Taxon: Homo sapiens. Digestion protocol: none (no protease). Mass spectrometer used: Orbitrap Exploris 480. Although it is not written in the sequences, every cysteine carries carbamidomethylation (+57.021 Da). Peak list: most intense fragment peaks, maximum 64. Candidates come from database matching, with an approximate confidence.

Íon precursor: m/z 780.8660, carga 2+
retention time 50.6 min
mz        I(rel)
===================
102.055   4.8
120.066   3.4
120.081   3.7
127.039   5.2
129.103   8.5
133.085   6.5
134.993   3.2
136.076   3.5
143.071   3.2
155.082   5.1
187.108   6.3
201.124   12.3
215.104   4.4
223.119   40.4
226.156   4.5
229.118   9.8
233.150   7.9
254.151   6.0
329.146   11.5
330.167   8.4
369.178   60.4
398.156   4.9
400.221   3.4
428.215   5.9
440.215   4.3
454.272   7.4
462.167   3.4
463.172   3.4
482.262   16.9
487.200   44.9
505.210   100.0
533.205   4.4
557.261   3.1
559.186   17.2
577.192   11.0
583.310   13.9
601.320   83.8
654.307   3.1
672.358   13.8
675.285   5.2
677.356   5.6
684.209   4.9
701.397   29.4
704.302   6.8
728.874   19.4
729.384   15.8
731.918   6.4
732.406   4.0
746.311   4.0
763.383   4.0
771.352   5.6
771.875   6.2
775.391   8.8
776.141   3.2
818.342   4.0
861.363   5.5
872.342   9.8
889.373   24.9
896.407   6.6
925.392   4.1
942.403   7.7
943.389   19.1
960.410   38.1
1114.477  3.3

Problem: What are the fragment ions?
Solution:
  120.066 y1
  233.150 y2
  601.320 y6
  672.358 y7
  215.104 b2
  329.146 b3
  428.215 b4
  557.261 b5
  818.342 b7
  889.373 b8
  960.410 b9
  1114.477 b11
  102.055 y1-H2O
  330.167 y3-H2O
  583.310 y6-H2O
  872.342 b8-NH3
  942.403 b9-H2O
  943.389 b9-NH3
  187.108 a2
  400.221 a4
  254.151 internal PGV
  369.178 internal PGVD
  462.167 internal EM(+15.99)NA
  482.262 internal PGVDL

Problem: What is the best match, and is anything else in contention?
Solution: DVNVEM(+15.99)NAAPGVDLT
Probability correct: 0.99
Next best: n/a

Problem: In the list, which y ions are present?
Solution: y1, y2, y6 and y7.

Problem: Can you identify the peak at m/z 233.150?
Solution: m/z 233.150 is due to y2, that is, the last 2 residues (LT), charge 1+.

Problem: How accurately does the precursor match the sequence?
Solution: The theoretical value, m/z 780.8641, yields a relative error of +2.4 ppm.